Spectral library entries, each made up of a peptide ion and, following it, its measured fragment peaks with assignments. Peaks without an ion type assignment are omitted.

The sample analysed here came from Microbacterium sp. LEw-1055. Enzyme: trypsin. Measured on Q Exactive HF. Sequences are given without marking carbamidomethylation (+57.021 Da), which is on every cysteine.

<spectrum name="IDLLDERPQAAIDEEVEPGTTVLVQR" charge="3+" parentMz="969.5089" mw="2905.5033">
<mz>201.124 229.119 245.078 259.093 342.202 358.161 374.120 402.247 515.332 614.399 855.455 873.520 1099.602 1198.678 1222.638 1335.727 1450.746 1936.968</mz>
<intensity>31 86 52 21 72 27 60 20 30 20 21 26 100 31 50 20 21 20</intensity>
<assignment>"a2" "b2" "int. DE" "int. EE" "b3" "int. LDE" "int. DEE" "y3" "y4" "y5" "b7" "y8" "y10" "y11" "b11" "b12" "b13" "b17"</assignment>
</spectrum>
Posterior probability: 99%

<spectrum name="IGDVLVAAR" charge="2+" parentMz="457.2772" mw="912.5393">
<mz>72.081 86.097 171.113 175.119 286.140 416.261 529.346</mz>
<intensity>29 100 5 18 12 5 4</intensity>
<assignment>"V immonium" "L/I immonium" "b2" "y1" "b3" "y4" "y5"</assignment>
</spectrum>
Posterior probability: 99%